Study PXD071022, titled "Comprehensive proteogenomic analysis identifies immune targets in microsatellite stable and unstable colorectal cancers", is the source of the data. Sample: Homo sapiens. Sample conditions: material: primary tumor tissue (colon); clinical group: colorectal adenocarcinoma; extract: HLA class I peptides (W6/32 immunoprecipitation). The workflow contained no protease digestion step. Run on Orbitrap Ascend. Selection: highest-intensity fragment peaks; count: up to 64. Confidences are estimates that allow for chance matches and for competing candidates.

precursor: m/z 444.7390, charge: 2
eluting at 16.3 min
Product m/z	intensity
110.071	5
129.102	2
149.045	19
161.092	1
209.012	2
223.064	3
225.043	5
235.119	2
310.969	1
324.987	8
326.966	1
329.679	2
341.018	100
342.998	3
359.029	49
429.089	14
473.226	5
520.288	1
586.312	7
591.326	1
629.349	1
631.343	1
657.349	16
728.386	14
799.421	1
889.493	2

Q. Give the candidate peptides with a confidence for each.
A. HPTHLAAAA
Chance of being right: 0.99
Alternative assignments: none found

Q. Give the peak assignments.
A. 110.071 = immonium H, 161.092 = y2, 235.119 = b2, 473.226 = b4, 586.312 = b5, 629.349 = a6, 657.349 = b6, 728.386 = b7, 799.421 = b8

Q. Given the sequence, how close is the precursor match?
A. Theory gives m/z 444.7380; the error is then +2.4 ppm.

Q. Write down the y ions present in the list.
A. y2.

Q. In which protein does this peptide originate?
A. Nuclear receptor corepressor 1 (NCOR1, O75376), residues 1702 to 1710.

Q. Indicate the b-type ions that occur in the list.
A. b2, b4, b5, b6, b7 and b8.